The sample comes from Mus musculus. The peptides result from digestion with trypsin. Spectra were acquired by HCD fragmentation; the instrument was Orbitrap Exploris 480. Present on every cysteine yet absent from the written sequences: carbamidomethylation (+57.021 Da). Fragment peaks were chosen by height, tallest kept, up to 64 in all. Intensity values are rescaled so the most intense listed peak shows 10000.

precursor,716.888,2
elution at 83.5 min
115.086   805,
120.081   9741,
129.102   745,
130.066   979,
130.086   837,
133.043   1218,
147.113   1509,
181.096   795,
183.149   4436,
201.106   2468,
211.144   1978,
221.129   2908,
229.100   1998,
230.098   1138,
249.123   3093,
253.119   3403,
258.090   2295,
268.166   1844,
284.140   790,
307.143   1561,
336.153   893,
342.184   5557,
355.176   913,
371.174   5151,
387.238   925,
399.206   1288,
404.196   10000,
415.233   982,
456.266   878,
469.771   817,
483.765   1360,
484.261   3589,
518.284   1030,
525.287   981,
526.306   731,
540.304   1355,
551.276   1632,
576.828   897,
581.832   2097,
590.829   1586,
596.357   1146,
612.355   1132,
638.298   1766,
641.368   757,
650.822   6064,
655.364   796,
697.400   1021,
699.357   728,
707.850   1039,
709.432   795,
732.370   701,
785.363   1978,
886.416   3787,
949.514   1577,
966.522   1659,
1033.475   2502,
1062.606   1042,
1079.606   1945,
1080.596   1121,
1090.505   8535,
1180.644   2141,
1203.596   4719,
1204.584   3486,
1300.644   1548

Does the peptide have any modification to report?
No modification to report.

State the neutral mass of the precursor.
1431.761 Da. Working: subtract the proton mass 1.00728 from the m/z, then multiply by 2.

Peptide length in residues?
The peptide is 12 residues long.

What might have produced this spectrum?
CPLLKPWALTFS (0.99)

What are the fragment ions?
mz,ion
120.081,F immonium
133.043,a1
230.098,a2
253.119,y2
258.090,b2
336.153,y3-H2O
355.176,int PWA
371.174,b3
456.266,a4
483.765,b8^2
484.261,b4
540.304,b9^2
581.832,b10-H2O^2
590.829,b10^2
612.355,b5
655.364,b11-H2O^2
949.514,y8
966.522,b8
1062.606,y9
1079.606,b9
1180.644,b10

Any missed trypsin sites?
None.

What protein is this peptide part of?
Fructose-bisphosphate aldolase A (Aldoa, P05064), residues 290 to 301; the same sequence is also encoded elsewhere (other genes: 2).